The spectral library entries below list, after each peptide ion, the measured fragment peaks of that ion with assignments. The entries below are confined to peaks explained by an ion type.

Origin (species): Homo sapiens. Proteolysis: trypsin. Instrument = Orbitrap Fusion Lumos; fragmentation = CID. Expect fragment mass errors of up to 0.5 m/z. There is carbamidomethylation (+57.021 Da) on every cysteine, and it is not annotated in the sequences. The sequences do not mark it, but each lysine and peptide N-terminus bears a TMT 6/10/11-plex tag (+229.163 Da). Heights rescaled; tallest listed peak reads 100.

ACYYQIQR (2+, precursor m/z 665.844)
1. 273.29 ... 7 [a1]
2. 286.16 ... 12 [y2-NH3]
3. 301.24 ... 15 [b1]
4. 303.20 ... 5 [y2]
5. 416.33 ... 8 [y3]
6. 433.32 ... 9 [a2]
7. 461.24 ... 20 [b2]
8. 544.35 ... 10 [y4]
9. 596.36 ... 11 [a3]
10. 624.40 ... 59 [b3]
11. 657.07 ... 54 [parent-H2O^2]
12. 707.51 ... 21 [y5]
13. 759.43 ... 6 [a4]
14. 787.44 ... 44 [b4]
15. 870.55 ... 23 [y6]
16. 915.53 ... 100 [b5]
17. 1028.60 ... 63 [b6]
18. 1029.43 ... 5 [b6 isotope]
19. 1030.55 ... 58 [y7]
20. 1156.67 ... 57 [b7]
P(correct): 0.99

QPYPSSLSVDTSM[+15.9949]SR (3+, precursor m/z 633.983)
1. 262.23 ... 10 [y2]
2. 358.28 ... 8 [b1]
3. 406.28 ... 4 [y7^2]
4. 409.25 ... 16 [y3]
5. 427.27 ... 12 [a2]
6. 449.82 ... 5 [y8^2]
7. 492.89 ... 42 [b7-H2O^2]
8. 496.28 ... 23 [y4]
9. 501.89 ... 15 [b7^2]
10. 506.37 ... 3 [y9^2]
11. 536.41 ... 53 [b8-H2O^2]
12. 545.44 ... 43 [b8^2]
13. 585.96 ... 100 [b9-H2O^2]
14. 594.89 ... 7 [b9^2]
15. 597.34 ... 26 [y5]
16. 598.26 ... 2 [y5 isotope]
17. 618.45 ... 33 [b3]
18. 619.36 ... 2 [b3 isotope]
19. 652.44 ... 4 [b10^2]
20. 694.31 ... 28 [y6-H2O]
21. 703.01 ... 39 [b11^2]
22. 712.41 ... 93 [y6]
23. 713.50 ... 8 [y6 isotope]
24. 737.47 ... 25 [b12-H2O^2]
25. 746.50 ... 5 [b12^2]
26. 793.41 ... 8 [y7-H2O]
27. 794.46 ... 1 [y7-H2O isotope]
28. 802.51 ... 7 [b5]
29. 811.36 ... 50 [y7]
30. 812.45 ... 3 [y7 isotope]
31. 819.94 ... 3 [b13^2]
32. 871.59 ... 14 [b6-H2O]
33. 880.43 ... 10 [y8-H2O]
34. 881.49 ... 2 [y8-H2O isotope]
35. 889.55 ... 13 [b6]
36. 890.65 ... 2 [b6 isotope]
37. 898.49 ... 38 [y8]
38. 899.40 ... 3 [y8 isotope]
39. 1002.63 ... 12 [b7]
40. 1003.56 ... 3 [b7 isotope]
41. 1011.58 ... 1 [y9]
42. 1071.66 ... 16 [b8-H2O]
43. 1089.65 ... 5 [b8]
44. 1098.59 ... 1 [y10]
45. 1188.72 ... 3 [b9]
P(correct): 0.99

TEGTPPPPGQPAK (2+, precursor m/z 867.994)
1. 331.27 ... 4 [b1]
2. 376.33 ... 5 [y1]
3. 460.32 ... 8 [b2]
4. 462.26 ... 9 [y7^2]
5. 510.76 ... 6 [y8^2]
6. 517.30 ... 9 [b3]
7. 544.39 ... 23 [y3]
8. 559.42 ... 32 [y9^2]
9. 590.37 ... 19 [a4]
10. 600.41 ... 5 [b4-H2O]
11. 618.37 ... 49 [b4]
12. 697.46 ... 3 [b5-H2O]
13. 715.40 ... 3 [b5]
14. 729.38 ... 3 [y5]
15. 812.46 ... 2 [b6]
16. 826.61 ... 10 [y6]
17. 859.13 ... 17 [parent-H2O^2]
18. 923.69 ... 26 [y7]
19. 1020.71 ... 18 [y8]
20. 1117.74 ... 100 [y9]
21. 1118.70 ... 6 [y9 isotope]
22. 1191.76 ... 18 [b10]
23. 1275.77 ... 9 [y11]
24. 1359.72 ... 4 [b12]
25. 1404.84 ... 2 [y12]
P(correct): 0.99

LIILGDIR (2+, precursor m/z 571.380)
1. 175.09 ... 3 [y1]
2. 271.21 ... 2 [y2-NH3]
3. 288.21 ... 61 [y2]
4. 343.22 ... 2 [b1]
5. 456.35 ... 4 [b2]
6. 541.47 ... 1 [a3]
7. 562.40 ... 3 [parent-H2O^2]
8. 682.56 ... 3 [b4]
9. 799.63 ... 3 [y7]
10. 854.64 ... 100 [b6]
11. 967.69 ... 2 [b7]
P(correct): 0.99

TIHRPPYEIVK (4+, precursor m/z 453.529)
1. 238.24 ... 9 [y2^2]
2. 369.36 ... 3 [b4^2]
3. 376.32 ... 58 [y1]
4. 377.33 ... 5 [y1 isotope]
5. 408.71 ... 42 [b8^3 or b5-H2O^2]
6. 446.39 ... 40 [b9^3]
7. 475.39 ... 42 [y2]
8. 476.36 ... 5 [y2 isotope]
9. 479.43 ... 13 [b10^3]
10. 547.99 ... 6 [b7^2]
11. 588.50 ... 7 [y3]
12. 612.55 ... 100 [b8^2]
13. 660.11 ... 2 [b9-H2O^2]
14. 669.09 ... 87 [b9^2]
P(correct): 0.99